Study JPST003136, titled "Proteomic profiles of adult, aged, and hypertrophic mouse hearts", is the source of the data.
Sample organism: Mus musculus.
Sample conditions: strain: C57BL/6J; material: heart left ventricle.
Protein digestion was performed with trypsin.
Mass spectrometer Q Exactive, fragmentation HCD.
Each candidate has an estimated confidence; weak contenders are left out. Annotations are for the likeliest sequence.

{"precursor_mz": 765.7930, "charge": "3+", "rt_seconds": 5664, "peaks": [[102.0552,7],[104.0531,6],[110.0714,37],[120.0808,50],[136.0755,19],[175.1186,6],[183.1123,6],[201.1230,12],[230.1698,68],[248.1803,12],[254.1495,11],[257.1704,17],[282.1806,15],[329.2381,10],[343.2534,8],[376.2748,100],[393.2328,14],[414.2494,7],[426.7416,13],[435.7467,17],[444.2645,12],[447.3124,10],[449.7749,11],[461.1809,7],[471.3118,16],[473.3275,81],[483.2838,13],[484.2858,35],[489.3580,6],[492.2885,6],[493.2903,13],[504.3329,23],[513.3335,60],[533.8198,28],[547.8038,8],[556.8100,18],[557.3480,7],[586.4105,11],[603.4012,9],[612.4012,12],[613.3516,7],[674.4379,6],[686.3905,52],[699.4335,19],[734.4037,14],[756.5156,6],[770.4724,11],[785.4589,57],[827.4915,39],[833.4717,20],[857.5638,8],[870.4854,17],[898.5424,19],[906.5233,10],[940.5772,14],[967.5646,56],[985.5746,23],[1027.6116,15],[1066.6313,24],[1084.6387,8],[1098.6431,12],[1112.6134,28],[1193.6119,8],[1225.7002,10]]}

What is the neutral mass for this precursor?
By the relation M = (m/z − 1.00728) × 3, M is 2294.357 Da.

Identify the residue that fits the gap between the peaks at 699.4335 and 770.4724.
The interval measures 71.0389 and matches alanine (A), residue mass 71.0371.

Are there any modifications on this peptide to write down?
Yes. The peptide carries the following: a TMT 6/10/11-plex tag on the N-terminus and a TMT 6/10/11-plex tag on K18.

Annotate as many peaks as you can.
[(376.2748, "y1"), (230.1698, "cleaved tag"), (513.3335, "y2"), (785.4589, "b5"), (967.5646, "b7-H2O"), (686.3905, "b4"), (827.4915, "y6"), (110.0714, "immonium H"), (1066.6313, "b8-H2O"), (985.5746, "b7"), (699.4335, "y4"), (898.5424, "b6"), (257.1704, "y2++"), (1027.6116, "y8"), (940.5772, "y7"), (444.2645, "b2"), (612.4012, "y3"), (201.1230, "internal LS"), (1098.6431, "y9"), (770.4724, "y5"), (329.2381, "b1"), (1084.6387, "b8"), (414.2494, "y6++"), (557.3480, "b3"), (102.0552, "immonium E"), (183.1123, "internal LS-H2O")]

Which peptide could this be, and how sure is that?
[TMT6plex]-VDIEVLSVLASLGASVHK[TMT6plex]
Match confidence: 0.99
Competing matches: none in contention

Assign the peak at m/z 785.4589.
m/z 785.4589 is b5: the first 5 residues (VDIEV), charge 1+.

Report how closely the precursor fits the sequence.
m/z calculated: 765.7945. Resulting error: -1.9 ppm.

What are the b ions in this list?
b1, b2, b3, b4, b5, b6, b7 and b8.